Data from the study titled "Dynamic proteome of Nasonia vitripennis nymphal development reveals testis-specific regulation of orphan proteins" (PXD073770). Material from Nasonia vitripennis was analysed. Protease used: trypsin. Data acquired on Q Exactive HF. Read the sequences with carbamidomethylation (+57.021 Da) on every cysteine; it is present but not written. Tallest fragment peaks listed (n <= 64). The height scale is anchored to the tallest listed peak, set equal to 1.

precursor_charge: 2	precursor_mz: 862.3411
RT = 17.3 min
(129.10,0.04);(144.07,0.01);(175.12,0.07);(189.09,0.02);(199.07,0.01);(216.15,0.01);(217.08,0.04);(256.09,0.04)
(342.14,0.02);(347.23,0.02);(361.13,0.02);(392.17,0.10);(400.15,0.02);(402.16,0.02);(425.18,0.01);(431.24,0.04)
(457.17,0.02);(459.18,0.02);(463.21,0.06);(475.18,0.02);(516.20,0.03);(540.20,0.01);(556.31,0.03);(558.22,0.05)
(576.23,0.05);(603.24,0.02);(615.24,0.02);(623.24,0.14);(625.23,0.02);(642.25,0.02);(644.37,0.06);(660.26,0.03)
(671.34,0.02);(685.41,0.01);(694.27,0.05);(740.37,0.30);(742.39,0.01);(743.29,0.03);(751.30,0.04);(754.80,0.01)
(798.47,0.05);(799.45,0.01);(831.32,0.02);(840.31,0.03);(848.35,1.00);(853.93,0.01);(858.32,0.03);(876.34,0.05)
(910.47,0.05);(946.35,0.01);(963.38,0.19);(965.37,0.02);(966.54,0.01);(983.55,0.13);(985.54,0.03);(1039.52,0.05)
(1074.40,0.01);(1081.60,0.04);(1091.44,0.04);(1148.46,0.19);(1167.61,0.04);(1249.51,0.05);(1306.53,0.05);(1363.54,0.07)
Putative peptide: DTGSGGTGQDPGACAGCR - 0.99
Chemical formula: C63H102N24O29S2
Calculated monoisotopic mass: 1722.6686 Da
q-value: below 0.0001
Residues whose order the peaks leave open: D1-T2, G3-S4, G16-C17
Peak annotations:
  175.12 y1
  392.17 y3
  463.21 y4
  623.24 y5
  694.27 y6
  751.30 y7
  848.35 y8
  963.38 y9
  1091.44 y10
  1148.46 y11
  1249.51 y12
  1306.53 y13
  1363.54 y14
  217.08 b2
  361.13 b4
  475.18 b6
  576.23 b7
  876.34 b10
  831.32 y8-NH3
  946.35 y9-NH3
  1074.40 y10-NH3
  199.07 b2-H2O
  256.09 b3-H2O
  400.15 b5-H2O
  457.17 b6-H2O
  558.22 b7-H2O
  615.24 b8-H2O
  743.29 b9-H2O
  858.32 b10-H2O
  189.09 a2
  402.16 int TGQD
Probably mixed in: AKIQDKEGIPPDQQR (2+), giving y3 431.24, b5 556.31, y6 740.37, y8 910.47, b9 983.55, y9 1039.52, y10 1167.61